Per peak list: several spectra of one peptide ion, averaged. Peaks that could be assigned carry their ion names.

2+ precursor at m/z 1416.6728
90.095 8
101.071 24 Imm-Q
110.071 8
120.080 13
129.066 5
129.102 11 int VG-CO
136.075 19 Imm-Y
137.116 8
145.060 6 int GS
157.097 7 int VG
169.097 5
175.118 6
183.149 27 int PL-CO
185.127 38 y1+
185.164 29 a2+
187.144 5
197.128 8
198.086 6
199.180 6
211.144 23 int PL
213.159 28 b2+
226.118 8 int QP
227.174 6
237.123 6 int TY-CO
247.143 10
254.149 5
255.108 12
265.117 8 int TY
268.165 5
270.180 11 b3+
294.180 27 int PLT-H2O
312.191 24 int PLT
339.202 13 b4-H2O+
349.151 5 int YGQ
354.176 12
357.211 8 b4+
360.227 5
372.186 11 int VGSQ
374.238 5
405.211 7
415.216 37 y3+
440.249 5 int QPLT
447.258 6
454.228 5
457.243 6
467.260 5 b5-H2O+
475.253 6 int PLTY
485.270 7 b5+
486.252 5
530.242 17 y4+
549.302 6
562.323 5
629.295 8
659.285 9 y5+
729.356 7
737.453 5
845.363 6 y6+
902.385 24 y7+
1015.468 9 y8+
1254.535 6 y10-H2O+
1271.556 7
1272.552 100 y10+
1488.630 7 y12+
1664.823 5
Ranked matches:
1) IVGSQPLTYGQSITDPC[Carbamidomethyl]LGWEDTER[Label:13C(6)15N(4)], 99%
Modifications: carbamidomethylation on C17 and a heavy SILAC label on R25 | Molecular formula: C116[13C]6H188N28[15N]4O43S | Matched intensity: 73% | Bonds covered: 13 of 24 | Protein: Phospho-2-dehydro-3-deoxyheptonate aldolase, Trp-sensitive (aroH, P00887) | Residues: 311-335 | Protein's organism: Escherichia coli | Stretches of unproven order: I1-V2, P6-I13, T14-D15, P16-C17, T23-E24

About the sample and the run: In terms of species, the sample is from Escherichia coli. The method of fragmentation was HCD.